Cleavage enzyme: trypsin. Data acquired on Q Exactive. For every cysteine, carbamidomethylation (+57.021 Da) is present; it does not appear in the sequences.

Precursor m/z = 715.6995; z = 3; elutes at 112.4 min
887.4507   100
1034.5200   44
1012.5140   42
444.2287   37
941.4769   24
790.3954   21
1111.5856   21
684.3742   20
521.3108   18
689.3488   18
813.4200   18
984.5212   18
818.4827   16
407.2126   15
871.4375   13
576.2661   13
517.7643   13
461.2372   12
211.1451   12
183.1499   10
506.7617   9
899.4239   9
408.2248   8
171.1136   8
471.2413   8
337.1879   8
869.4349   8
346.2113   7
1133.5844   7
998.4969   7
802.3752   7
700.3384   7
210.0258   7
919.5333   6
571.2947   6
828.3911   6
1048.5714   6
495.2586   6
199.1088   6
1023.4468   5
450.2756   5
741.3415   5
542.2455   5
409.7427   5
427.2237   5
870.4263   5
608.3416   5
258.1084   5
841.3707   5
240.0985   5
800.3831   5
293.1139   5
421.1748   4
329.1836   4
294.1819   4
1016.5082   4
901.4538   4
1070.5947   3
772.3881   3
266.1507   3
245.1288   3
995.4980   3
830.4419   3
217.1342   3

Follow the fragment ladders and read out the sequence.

At charge 3+, a precursor m/z of 715.6995 gives a neutral mass of 2144.077 Da.

The y ladder begins at 19.018 (water plus a proton) and is read from the C-terminus:
y(n) 346.2113: +327.1935 = a gap, not read here
y(n) 461.2372: +115.0259 = D
y(n) 576.2661: +115.0289 = D
y(n) 689.3488: +113.0827 = L/I
y(n) 790.3954: +101.0466 = T
y(n) 887.4507: +97.0553 = P
y(n) 1034.5200: +147.0693 = F
y(n) 1133.5844: +99.0644 = V
Final y -> MH+: 1011.50 = a gap, not read here

b series read N-terminus first; origin at a proton (1.007):
b2 211.1451: +210.1378 = maybe L/I + P; order not shown
b(n) 450.2756: +239.1305 = a gap, not read here
b(n) 521.3108: +71.0352 = A
b(n) 684.3742: +163.0634 = Y
b(n) 813.4200: +129.0458 = E
b(n) 941.4769: +128.0569 = Q
b(n) 1012.5140: +71.0371 = A
b(n) 1111.5856: +99.0716 = V

Putting the steps together: (210.1378 Da)(239.1305 Da)AYEQAVFPTLDD(327.1935 Da). This is not a full sequence. Leu and Ile weigh the same, so both are written L.

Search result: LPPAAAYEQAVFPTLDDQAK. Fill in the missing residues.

210.1378: LP, 210.137 by calculation
239.1305: PAA, 239.127 by calculation
327.1935: QAK, 327.191 by calculation
The whole peptide comes to 2144.079 Da, against 2144.077 measured.

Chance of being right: 99%
Annotation: 183.15 a2+; 199.11 internal-PT; 211.15 b2+; 217.13 internal-FP-CO; 240.10 internal-EQ-H2O; 245.13 internal-FP; 258.11 internal-EQ; 266.15 internal-PPA; 293.11 internal-YE; 329.18 y3-NH3+; 337.19 internal-PPAA; 346.21 y3+; 421.17 internal-YEQ; 427.22 internal-PTLD; 444.23 y8++; 450.28 b5+; 461.24 y4+; 517.76 y9++; 521.31 b6+; 542.25 internal-PTLDD; 576.27 y5+; 684.37 b7+; 689.35 y6+; 772.39 y7-H2O+; 790.40 y7+; 813.42 b8+; 869.43 y8-H2O+; 870.43 y8-NH3+; 887.45 y8+; 941.48 b9+; 1012.51 b10+; 1016.51 y19++; 1034.52 y9+; 1111.59 b11+; 1133.58 y10+
Apparently also in the isolation window: GLMAKPSGEIIETPIISNFK (3+), giving 171.11 b2+; 294.18 y2+; 408.22 y3+; 495.26 y4+; 608.34 y5+; 818.48 y7+; 871.44 b9+; 919.53 y8+; 984.52 b10+; 1048.57 y9+